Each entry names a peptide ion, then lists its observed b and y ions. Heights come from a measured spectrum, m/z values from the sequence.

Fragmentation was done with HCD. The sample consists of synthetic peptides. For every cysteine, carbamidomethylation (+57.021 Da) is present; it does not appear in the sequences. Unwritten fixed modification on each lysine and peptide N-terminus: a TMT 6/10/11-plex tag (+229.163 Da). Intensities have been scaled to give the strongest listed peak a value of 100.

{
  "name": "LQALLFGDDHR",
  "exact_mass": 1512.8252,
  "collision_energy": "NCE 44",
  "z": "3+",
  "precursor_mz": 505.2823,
  "ms2": [[156.593, 1, "y2²⁺"], [175.119, 28, "y1"], [271.620, 1, "y4²⁺"], [300.130, 1, "y5²⁺"], [312.178, 92, "y2"], [343.254, 24, "b1"], [373.664, 1, "y6²⁺"], [427.205, 9, "y3"], [471.313, 77, "b2"], [542.350, 100, "b3"], [599.253, 18, "y5"], [655.434, 40, "b4"], [746.322, 15, "y6"], [768.518, 5, "b5"], [859.406, 5, "y7"]]
}

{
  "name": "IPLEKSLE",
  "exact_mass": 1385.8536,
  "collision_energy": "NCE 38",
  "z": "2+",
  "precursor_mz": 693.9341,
  "ms2": [[343.254, 100, "b1"], [440.307, 2, "b2"], [520.349, 4, "b5²⁺"], [522.811, 6, "y7²⁺"], [553.391, 3, "b3"], [563.865, 8, "b6²⁺"], [620.407, 6, "b7²⁺"], [682.434, 5, "b4"], [705.434, 13, "y4"], [834.477, 8, "y5"], [947.561, 4, "y6"], [1044.614, 78, "y7"]]
}

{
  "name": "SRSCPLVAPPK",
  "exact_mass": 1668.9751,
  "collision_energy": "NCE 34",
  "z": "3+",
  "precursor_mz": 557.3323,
  "ms2": [[237.168, 8, "y2²⁺"], [280.671, 4, "b3²⁺"], [285.694, 76, "y3²⁺"], [317.202, 2, "b1"], [321.213, 3, "y4²⁺"], [360.687, 10, "b4²⁺"], [376.276, 45, "y1"], [409.213, 9, "b5²⁺"], [465.755, 68, "b6²⁺"], [473.328, 78, "y2"], [515.289, 83, "b7²⁺"], [550.808, 94, "b8²⁺"], [560.335, 1, "b3"], [570.381, 100, "y3"], [599.334, 5, "b9²⁺"], [641.418, 36, "y4"], [740.487, 5, "y5"], [930.503, 7, "b6"], [950.624, 1, "y7"], [1029.571, 6, "b7"], [1100.608, 12, "b8"]]
}

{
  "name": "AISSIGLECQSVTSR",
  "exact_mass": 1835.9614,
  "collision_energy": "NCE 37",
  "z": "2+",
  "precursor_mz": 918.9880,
  "ms2": [[175.119, 31, "y1"], [262.151, 6, "y2"], [301.207, 100, "b1"], [363.199, 7, "y3"], [414.291, 69, "b2"], [462.267, 5, "y4"], [501.323, 27, "b3"], [549.299, 6, "y5"], [588.355, 33, "b4"], [677.358, 5, "y6"], [701.440, 21, "b5"], [758.461, 32, "b6"], [837.388, 22, "y7"], [871.545, 16, "b7"], [966.431, 7, "y8"], [1000.588, 21, "b8"], [1079.515, 5, "y9"], [1136.536, 24, "y10"], [1160.618, 4, "b9"], [1249.620, 9, "y11"], [1288.677, 7, "b10"], [1336.653, 10, "y12"], [1375.709, 2, "b11"], [1423.685, 23, "y13"], [1536.769, 11, "y14"], [1662.857, 6, "b14"]]
}